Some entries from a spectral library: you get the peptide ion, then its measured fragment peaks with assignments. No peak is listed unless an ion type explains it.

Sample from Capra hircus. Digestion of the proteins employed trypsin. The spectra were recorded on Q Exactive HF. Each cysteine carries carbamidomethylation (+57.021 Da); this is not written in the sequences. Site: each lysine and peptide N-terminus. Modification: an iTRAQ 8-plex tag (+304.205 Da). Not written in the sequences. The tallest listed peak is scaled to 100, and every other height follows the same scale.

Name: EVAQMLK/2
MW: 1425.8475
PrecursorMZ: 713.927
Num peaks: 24
101.071 9 imm. Q
104.053 6 imm. M
171.112 4 int VA
305.209 17 tag ion
331.143 5 int AQM
406.256 11 a(1)
434.251 100 b(1)
451.314 38 y(1)
505.328 13 a(2)
515.310 4 b(2)-H2O
533.320 41 b(2)
564.398 12 y(2)
576.356 5 a(3)
604.358 36 b(3)
695.437 11 y(3)
704.418 9 a(4)
732.415 52 b(4)
806.473 4 y(4)-NH3
823.501 4 y(4)
835.456 6 a(5)
863.455 31 b(5)
894.533 8 y(5)
976.529 12 b(6)
993.598 9 y(6)
Est. probability: 99%

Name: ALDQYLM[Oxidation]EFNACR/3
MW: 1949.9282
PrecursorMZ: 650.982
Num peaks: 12
101.071 16 imm. Q
136.076 100 imm. Y
175.120 23 y(1)
318.125 12 y(2)-NH3
376.246 41 b(1)
489.334 21 b(2)
520.226 18 y(4)
604.358 60 b(3)
667.301 28 y(5)
732.418 66 b(4)
879.382 32 y(7)-CH4SO
895.480 16 b(5)
Est. probability: 99%

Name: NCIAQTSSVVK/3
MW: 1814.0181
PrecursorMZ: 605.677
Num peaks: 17
101.071 23 imm. Q
133.043 17 imm. C(cam)
200.103 13 int AQ
305.209 14 tag ion
419.252 46 b(1)
451.315 87 y(1)
550.383 73 y(2)
551.287 23 a(2)
579.282 100 b(2)
649.452 12 y(3)
664.373 19 a(3)
692.365 61 b(3)
735.410 6 a(4)
736.486 13 y(4)
763.404 60 b(4)
891.461 29 b(5)
1148.562 13 b(8)-H2O
Est. probability: 99%

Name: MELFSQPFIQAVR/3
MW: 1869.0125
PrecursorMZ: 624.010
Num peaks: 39
101.071 28 imm. Q
102.055 6 imm. E
158.092 4 y(1)-NH3
175.119 25 y(1)
200.103 4 int QA
207.113 4 int FS-CO
216.098 7 int SQ
217.133 28 int PF-CO
233.165 7 int LF-CO
235.109 6 int FS
242.149 4 int IQ
245.129 24 int PF
257.161 4 y(2)-NH3
261.158 5 int LF
274.190 4 y(2)
313.188 4 int IQA
345.224 9 y(3)
358.213 5 int PFI
389.217 3 int FIQ
408.255 6 a(1)
436.249 33 b(1)
456.260 8 y(4)-NH3
473.284 17 y(4)
486.273 7 int QPFI
537.302 13 a(2)
557.308 5 int PFIQA
565.290 100 b(2)
586.367 26 y(5)
650.378 13 a(3)
678.376 60 b(3)
733.433 24 y(6)
813.461 6 y(7)-NH3
825.438 14 b(4)
830.488 83 y(7)
894.465 7 b(5)-H2O
912.487 4 b(5)
941.516 7 y(8)-NH3
958.556 5 y(8)
1045.577 7 y(9)
Est. probability: 99%

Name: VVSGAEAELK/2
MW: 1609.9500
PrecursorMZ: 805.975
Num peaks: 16
216.098 10 int SGA
305.210 27 tag ion
376.283 20 a(1)
404.277 100 b(1)
451.314 47 y(1)
475.359 9 a(2)
503.345 29 b(2)
564.400 11 y(2)
590.372 14 b(3)
718.426 20 b(5)
764.479 15 y(4)
847.484 19 b(6)
918.513 13 b(7)
1047.559 15 b(8)
1108.620 13 y(8)
1207.671 13 y(9)
Est. probability: 99%